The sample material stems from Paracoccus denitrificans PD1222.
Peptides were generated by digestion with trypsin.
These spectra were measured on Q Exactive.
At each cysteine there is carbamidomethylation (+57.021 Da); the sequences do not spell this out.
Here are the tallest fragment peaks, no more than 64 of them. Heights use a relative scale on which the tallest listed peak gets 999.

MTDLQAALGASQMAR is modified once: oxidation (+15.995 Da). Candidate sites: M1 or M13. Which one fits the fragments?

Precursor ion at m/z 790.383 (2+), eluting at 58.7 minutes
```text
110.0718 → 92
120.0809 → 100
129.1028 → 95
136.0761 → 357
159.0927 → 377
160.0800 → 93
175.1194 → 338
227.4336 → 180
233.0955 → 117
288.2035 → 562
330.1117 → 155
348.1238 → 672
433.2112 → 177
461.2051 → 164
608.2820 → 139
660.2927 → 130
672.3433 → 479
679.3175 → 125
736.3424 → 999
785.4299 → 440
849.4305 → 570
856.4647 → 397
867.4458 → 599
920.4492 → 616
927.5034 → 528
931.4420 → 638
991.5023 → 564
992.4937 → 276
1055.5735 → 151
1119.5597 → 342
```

MTDLQAALGASQM[Oxidation]AR, with M13 as the site. The modification must be on M13, not on M1, to fit b3 at 348.1238, y7 at 736.3424 and y9 at 920.4492.

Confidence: 99%
Matched peaks: 175.1194 -> y1 | 233.0955 -> b2 | 330.1117 -> b3-H2O | 348.1238 -> b3 | 433.2112 -> a4 | 461.2051 -> b4 | 608.2820 -> y5 | 660.2927 -> b6 | 672.3433 -> y7-CH4SO | 679.3175 -> y6 | 736.3424 -> y7 | 785.4299 -> y8-CH4SO | 849.4305 -> y8 | 856.4647 -> y9-CH4SO | 920.4492 -> y9 | 927.5034 -> y10-CH4SO | 991.5023 -> y10 | 1119.5597 -> y11